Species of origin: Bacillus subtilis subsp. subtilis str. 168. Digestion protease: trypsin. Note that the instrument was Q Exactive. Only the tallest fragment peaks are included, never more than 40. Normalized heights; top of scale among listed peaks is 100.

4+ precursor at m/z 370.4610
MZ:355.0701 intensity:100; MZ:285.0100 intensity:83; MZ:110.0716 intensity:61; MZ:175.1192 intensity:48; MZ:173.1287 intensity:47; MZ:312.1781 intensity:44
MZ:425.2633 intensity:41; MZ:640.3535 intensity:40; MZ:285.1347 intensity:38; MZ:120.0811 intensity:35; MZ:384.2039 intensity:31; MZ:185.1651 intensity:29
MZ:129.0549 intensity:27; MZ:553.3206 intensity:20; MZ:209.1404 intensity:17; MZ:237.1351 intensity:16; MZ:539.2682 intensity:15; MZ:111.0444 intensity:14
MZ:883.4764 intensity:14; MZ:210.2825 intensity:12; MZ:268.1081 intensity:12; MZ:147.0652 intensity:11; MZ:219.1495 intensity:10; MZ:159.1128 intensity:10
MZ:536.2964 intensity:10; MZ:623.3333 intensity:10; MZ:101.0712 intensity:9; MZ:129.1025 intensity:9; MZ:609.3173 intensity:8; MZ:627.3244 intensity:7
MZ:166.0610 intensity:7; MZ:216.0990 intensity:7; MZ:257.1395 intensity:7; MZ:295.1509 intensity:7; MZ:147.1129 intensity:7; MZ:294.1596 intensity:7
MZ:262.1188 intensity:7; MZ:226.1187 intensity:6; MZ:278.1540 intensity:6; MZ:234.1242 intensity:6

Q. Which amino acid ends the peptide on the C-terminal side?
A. Arginine, i.e. R.

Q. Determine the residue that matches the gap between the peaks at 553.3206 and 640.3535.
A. The gap equals 87.0329 and corresponds to serine (S), which has a residue mass of 87.0320.

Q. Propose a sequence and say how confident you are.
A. IVFHVGSVSQIHR (confidence 99%)

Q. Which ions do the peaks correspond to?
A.
ion	m/z
Imm-H	110.0716
y_1	175.1192
y_2	312.1781
y_3	425.2633
y_5	640.3535
internal FH	285.1347
Imm-F	120.0811
internal VFH	384.2039
a_2	185.1651
y_4	553.3206
internal HV-CO	209.1404
internal HV	237.1351
y_8	883.4764
y_4-NH3	536.2964
Imm-Q	101.0712
internal SQ	216.0990
internal FH-CO	257.1395
y_2-NH3	295.1509